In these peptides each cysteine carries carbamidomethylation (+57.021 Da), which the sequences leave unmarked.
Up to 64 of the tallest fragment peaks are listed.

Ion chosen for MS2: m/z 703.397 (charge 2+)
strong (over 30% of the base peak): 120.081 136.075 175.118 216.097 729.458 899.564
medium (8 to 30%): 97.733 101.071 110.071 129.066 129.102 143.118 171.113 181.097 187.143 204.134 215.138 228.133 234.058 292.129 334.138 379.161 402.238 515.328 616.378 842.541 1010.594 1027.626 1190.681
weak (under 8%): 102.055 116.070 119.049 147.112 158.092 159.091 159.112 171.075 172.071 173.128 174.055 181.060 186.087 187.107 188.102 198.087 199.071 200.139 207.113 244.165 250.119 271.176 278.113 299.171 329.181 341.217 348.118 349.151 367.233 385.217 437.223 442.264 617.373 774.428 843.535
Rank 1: TNYQGILTLNIR, probability 0.99
Chemical formula: C62H104N18O19 | Share of listed intensity explained: 68% | Organism: Mus musculus | Observed mass: 1404.779 Da | Peptide ends: one end was not made by the enzyme | Stretches of unproven order: T1-N2, L9-I11
Marked peaks: [(101.07, "immonium Q"), (136.08, "immonium Y"), (143.12, "int(GI-CO)"), (158.09, "y1-NH3"), (171.11, "int(GI)"), (175.12, "y1"), (186.09, "int(QG)"), (187.14, "int(LT-CO)"), (188.10, "a2"), (198.09, "b2-H2O"), (199.07, "b2-NH3"), (200.14, "int(LN-CO)"), (215.14, "int(LT)"), (216.10, "b2"), (228.13, "int(LN)"), (250.12, "int(NY-CO)"), (271.18, "y2-NH3"), (278.11, "int(NY)"), (292.13, "int(YQ)"), (299.17, "int(QGI)"), (329.18, "int(TLN)"), (341.22, "int(LNI)"), (349.15, "int(YQG)"), (379.16, "b3"), (385.22, "y3-NH3"), (442.26, "int(LTLN)"), (515.33, "y4"), (616.38, "y5"), (729.46, "y6"), (842.54, "y7"), (899.56, "y8"), (1010.59, "y9-NH3"), (1027.63, "y9"), (1190.68, "y10")]

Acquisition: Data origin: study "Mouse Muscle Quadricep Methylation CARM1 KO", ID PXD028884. The origin of the sample is Mus musculus. Proteolysis: trypsin. The peptide ions were fragmented by HCD; the mass spectrometer was Q Exactive HF.